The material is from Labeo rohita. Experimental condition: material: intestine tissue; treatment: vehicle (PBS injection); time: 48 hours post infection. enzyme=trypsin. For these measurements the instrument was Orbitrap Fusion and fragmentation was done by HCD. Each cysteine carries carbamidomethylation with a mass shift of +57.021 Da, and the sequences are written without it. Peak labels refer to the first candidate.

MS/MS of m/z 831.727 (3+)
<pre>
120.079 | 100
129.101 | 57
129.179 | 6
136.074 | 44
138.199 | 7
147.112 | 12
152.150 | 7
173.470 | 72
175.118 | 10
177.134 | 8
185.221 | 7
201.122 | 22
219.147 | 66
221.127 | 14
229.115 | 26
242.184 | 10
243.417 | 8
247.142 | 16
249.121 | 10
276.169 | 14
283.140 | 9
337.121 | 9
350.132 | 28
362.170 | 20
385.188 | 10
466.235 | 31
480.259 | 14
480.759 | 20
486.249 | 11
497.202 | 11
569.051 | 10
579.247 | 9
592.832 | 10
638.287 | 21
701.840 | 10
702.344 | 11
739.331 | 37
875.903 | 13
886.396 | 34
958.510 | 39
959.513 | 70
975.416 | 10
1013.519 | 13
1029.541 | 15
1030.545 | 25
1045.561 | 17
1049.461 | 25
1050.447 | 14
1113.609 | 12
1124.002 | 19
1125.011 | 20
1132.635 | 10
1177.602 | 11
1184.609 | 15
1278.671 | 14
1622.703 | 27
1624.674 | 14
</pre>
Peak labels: 175.118: y1, 466.235: y4, 638.287: y6, 739.331: y7, 886.396: y8, 1049.461: y9, 1622.703: y14, 875.903: y15^2, 1124.002: y19^2, 247.142: b2, 362.170: b3, 219.147: a2, 350.132: internal-DAY, 497.202: internal-DAYF, 120.079: imm. F, 136.074: imm. Y
What it could be:
- FVDAYFKPYQGQYFTGDGAYR [90%]
Calculated monoisotopic mass: 2492.1437 Da; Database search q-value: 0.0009; Taxon: Labeo rohita; Observed mass: 2492.159 Da